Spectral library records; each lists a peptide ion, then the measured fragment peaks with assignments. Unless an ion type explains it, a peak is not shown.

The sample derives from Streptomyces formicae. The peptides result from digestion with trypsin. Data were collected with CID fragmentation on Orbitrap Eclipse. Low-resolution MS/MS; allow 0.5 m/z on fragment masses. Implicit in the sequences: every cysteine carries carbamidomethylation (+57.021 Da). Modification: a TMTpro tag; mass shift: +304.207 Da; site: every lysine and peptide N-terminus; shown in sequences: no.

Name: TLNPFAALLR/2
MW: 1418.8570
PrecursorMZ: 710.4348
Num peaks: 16
406.2 37 b1
451.3 21 y8^2
472.4 13 y4
519.4 22 b2
633.4 100 b3
634.2 18 b3 13C
701.4 83 p-H2O^2
787.6 79 y7
859.5 13 b5-H2O
877.5 18 b5
901.5 39 y8
948.5 32 b6
1014.6 61 y9
1019.6 45 b7
1132.6 31 b8
1245.7 55 b9
Assignment confidence: 99%

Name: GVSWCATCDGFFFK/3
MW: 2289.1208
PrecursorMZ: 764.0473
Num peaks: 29
434.2 4 y1-NH3
451.3 73 y1
452.3 19 y1 13C
461.2 12 b2
533.7 4 b7^2
548.3 5 b3
598.4 100 y2
599.3 36 y2 13C
613.7 3 b8^2
700.2 24 b10^2
734.5 15 b4
735.4 8 b4 13C
745.4 62 y3
746.4 31 y3 13C
773.3 18 b11^2
838.3 12 b12-H2O^2 or b12-NH3^2
847.3 99 b12^2
892.5 5 y4
894.4 13 b5
895.4 8 b5 13C
911.8 9 b13-H2O^2 or b13-NH3^2
920.9 54 b13^2
949.6 5 y5
965.5 18 b6
966.4 12 b6 13C
1064.5 4 y6
1066.5 12 b7
1067.5 10 b7 13C
1226.5 3 b8
Assignment confidence: 99%

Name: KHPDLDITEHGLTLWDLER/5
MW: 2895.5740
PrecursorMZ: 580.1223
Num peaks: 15
417.2 14 y3
437.8 100 b2^2
532.3 27 y4
599.2 9 b10^3
657.8 6 b6^2
675.4 62 y17^3
689.6 15 b13^3
718.3 45 y5
719.3 19 y5 13C
831.5 14 y6
832.4 5 y6 13C
905.9 9 y15^2
932.5 22 y7
933.5 10 y7 13C
1102.6 6 y9
Assignment confidence: 99%

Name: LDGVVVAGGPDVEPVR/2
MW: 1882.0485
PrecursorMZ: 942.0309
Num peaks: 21
371.2 24 y3
418.3 15 b1
533.3 100 b2
534.4 28 b2 13C
599.3 74 y5
600.3 36 y5 13C
661.4 14 a4
689.4 42 b4
788.4 57 b5
789.5 23 b5 13C
887.6 49 b6
888.6 36 b6 13C
925.5 22 y9
958.6 24 b7
996.4 45 y10
1072.7 13 b9
1095.5 16 y11
1194.6 26 y12
1284.7 34 b11
1350.7 53 y14
1465.6 12 y15
Assignment confidence: 99%

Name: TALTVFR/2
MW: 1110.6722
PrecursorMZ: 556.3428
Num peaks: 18
175.0 16 y1
305.1 40 y2-NH3
322.1 7 y2
404.2 8 y3-NH3
406.2 19 b1
421.2 8 y3
477.2 10 b2
547.3 100 p-H2O^2
590.4 24 b3
635.4 10 y5
673.4 17 b4-H2O
691.4 33 b4
706.4 21 y6
772.5 20 b5-H2O
790.5 71 b5
909.5 7 a6
937.6 61 b6
938.5 7 b6 13C
Assignment confidence: 99%

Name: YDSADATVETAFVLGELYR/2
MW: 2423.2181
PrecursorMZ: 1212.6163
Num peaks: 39
451.3 8 y3
468.2 17 b1
583.3 42 b2
584.4 18 b2 13C
637.3 14 y5
670.4 12 b3
741.4 13 b4
750.5 19 y6
751.3 10 y6 13C
849.5 13 y7
850.5 7 y7 13C
856.4 100 b5
857.4 50 b5 13C
927.5 18 b6
928.5 11 b6 13C
996.5 13 y8
1011.5 8 b7-NH3
1028.5 26 b7
1029.5 17 b7 13C
1067.6 9 y9
1109.6 14 b8-H2O
1110.5 14 b8-NH3
1127.5 15 b8
1168.7 25 y10
1256.6 20 b9
1257.6 18 b9 13C
1297.7 28 y11
1357.6 12 b10
1358.7 9 b10 13C
1396.7 13 y12
1497.8 18 y13
1551.9 8 y14-NH3
1568.8 54 y14
1575.7 9 b12
1666.7 8 y15-NH3
1674.9 10 b13
1683.8 10 y15
1824.9 7 y17-NH3
1842.0 22 y17
Assignment confidence: 99%